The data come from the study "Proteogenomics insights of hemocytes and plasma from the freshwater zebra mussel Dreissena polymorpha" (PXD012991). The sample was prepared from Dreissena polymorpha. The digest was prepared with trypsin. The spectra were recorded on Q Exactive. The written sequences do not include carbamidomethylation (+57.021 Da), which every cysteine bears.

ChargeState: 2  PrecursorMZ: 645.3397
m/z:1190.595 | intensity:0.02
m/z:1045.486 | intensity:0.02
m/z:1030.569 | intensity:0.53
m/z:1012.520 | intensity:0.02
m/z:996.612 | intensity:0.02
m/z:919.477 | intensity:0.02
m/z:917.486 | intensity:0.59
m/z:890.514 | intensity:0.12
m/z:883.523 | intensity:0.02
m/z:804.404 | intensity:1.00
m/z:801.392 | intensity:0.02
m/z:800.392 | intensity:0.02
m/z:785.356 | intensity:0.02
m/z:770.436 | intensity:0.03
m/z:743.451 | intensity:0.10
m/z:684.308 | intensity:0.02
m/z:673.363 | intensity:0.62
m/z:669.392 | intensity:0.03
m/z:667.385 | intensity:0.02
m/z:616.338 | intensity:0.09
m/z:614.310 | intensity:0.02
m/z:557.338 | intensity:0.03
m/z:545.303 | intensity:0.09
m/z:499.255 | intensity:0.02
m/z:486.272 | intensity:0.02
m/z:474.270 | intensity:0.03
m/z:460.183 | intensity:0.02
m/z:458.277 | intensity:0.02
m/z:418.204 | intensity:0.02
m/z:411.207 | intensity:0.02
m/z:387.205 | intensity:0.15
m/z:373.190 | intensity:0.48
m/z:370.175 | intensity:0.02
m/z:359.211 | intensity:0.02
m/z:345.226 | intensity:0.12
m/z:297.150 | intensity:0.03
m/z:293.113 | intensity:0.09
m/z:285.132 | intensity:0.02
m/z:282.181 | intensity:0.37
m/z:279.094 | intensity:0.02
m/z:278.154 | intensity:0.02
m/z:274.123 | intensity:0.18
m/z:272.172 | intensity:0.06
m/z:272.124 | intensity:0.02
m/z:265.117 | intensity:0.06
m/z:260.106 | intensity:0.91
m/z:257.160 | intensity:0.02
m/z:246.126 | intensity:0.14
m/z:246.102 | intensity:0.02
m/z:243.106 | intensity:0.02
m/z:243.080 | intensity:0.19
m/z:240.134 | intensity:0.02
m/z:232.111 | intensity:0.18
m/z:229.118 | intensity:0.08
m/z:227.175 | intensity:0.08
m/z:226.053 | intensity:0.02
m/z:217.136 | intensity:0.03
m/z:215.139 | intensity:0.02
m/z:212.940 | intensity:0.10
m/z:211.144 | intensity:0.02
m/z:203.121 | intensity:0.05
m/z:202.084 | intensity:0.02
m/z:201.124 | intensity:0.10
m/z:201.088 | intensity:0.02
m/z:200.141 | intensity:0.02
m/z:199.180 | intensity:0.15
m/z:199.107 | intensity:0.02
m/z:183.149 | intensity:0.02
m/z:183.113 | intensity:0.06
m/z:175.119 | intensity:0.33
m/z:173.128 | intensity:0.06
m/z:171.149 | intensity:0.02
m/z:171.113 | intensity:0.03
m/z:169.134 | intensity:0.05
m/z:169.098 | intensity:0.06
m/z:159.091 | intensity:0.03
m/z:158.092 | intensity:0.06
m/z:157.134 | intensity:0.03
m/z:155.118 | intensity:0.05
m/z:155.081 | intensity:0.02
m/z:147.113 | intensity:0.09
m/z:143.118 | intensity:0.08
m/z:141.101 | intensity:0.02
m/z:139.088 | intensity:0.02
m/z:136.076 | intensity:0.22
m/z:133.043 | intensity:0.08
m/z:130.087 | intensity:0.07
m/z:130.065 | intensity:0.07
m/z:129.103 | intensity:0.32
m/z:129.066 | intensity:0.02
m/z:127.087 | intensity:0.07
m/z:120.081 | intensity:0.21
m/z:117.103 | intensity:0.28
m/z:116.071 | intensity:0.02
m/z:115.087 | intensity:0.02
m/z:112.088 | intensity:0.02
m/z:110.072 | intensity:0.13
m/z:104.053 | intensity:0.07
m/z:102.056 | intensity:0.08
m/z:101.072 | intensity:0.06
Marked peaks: {"y1 +R": 175.119, "y3 +AV": 345.226, "y4 +E": 474.270, "y5 +A": 545.303, "y6 +A": 616.338, "y7 +G": 673.363, "y8 +M": 804.404, "y9 +I": 917.486, "y10 +L": 1030.569, "y11 +C": 1190.595, "b2 +VC": 260.106, "b3 +L": 373.190, "b4 +I": 486.272, "y1-NH3": 158.092, "y2-NH3": 257.160, "a2": 232.111, "a4": 458.277, "int GA-CO": 101.072, "int GA": 129.066, "int AV-CO": 143.118, "int AV": 171.113, "int LI-CO": 199.180, "int AE": 201.088, "int LI": 227.175, "int CL-CO": 246.126, "int AAE": 272.124, "int CL": 274.123, "int CLI": 387.205, "immonium E": 102.056, "immonium M": 104.053, "immonium R-NH3": 112.088, "immonium C(cam)": 133.043}
Rank 1: VCLIMGAAEAVR (prob. 99%)
PTMs: only the fixed ones; Error: +1.3 ppm; Intensity explained: 61%; Cleavages seen: 10 of 11